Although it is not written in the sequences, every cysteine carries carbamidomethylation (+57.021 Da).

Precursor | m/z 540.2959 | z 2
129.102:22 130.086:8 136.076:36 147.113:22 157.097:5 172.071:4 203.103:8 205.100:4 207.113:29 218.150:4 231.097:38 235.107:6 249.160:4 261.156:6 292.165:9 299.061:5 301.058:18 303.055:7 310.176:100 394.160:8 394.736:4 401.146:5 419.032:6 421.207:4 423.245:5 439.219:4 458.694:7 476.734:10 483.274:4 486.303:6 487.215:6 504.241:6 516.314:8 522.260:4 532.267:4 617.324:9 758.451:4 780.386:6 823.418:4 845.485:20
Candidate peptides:
* AYSK[GG]ANLAK - 99%
Mods: a diglycine remnant of ubiquitin on K4; Formula: C47H78N14O15; Calculated monoisotopic mass: 1078.5771 Da; Precursor error: +0.1 ppm; Share of listed intensity explained: 35%; Bonds covered: 5 of 8; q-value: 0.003; Species: Phaffia rhodozyma; Observed mass: 1078.577 Da; Peptide ends: one end was not made by the enzyme
Annotated peaks:
y1 147.11
y2 218.15
y5 516.31
y6 758.45
y7 845.49
y7^2 423.25
b2 235.11
y1-18 129.10
y1-17 130.09
a2 207.11
imm Y 136.08

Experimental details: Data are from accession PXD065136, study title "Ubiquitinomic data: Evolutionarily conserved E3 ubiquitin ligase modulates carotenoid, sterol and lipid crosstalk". Source species: Phaffia rhodozyma. Sample details: strain: CBS 6938; genotype: wild type; material: cells; time: 12 h culture; extract: K-ε-GG ubiquitin remnant peptide enrichment. For digestion, trypsin was used. The instrument in this experiment was Q Exactive HF-X; ions were fragmented by HCD.